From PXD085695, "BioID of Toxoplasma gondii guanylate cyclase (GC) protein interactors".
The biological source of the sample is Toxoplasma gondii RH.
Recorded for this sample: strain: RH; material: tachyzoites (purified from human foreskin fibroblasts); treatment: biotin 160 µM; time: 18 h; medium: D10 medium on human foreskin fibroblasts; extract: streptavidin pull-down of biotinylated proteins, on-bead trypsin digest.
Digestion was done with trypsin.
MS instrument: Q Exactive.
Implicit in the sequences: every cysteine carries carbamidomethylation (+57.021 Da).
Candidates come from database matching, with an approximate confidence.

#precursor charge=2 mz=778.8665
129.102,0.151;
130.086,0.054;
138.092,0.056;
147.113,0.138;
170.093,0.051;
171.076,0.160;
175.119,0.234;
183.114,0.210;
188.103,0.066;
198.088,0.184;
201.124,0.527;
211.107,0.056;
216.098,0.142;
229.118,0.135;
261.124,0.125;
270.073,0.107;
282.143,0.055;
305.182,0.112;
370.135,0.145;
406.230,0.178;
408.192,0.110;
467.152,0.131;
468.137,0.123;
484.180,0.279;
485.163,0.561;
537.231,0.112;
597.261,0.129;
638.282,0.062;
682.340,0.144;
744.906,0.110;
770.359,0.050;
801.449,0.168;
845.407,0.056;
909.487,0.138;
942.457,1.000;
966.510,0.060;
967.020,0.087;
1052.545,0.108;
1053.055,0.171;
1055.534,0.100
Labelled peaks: 147.113 is y1; 305.182 is y3; 406.230 is y4; 682.340 is y6; 845.407 is y7; 942.457 is y8; 1055.534 is y9; 216.098 is b2; 129.102 is y1-H2O; 130.086 is y1-NH3; 201.124 is y2-NH3; 198.088 is b2-H2O; 370.135 is b4-NH3; 484.180 is b5-H2O; 485.163 is b5-NH3; 597.261 is b6-H2O; 188.103 is a2; 770.359 is precursor-NH3^2+; 229.118 is int DI; 261.124 is int PY; 408.192 is int PYF; 537.231 is int PYFE; 638.282 is int PYFET
Match: QSGNDIPYFETSAK
Confidence: 0.99
PTMs: none
Precursor mass error: +1.9 ppm
Matched intensity: 69%
Cleavages seen: 8 of 13
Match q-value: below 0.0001
Measured neutral mass: 1555.718 Da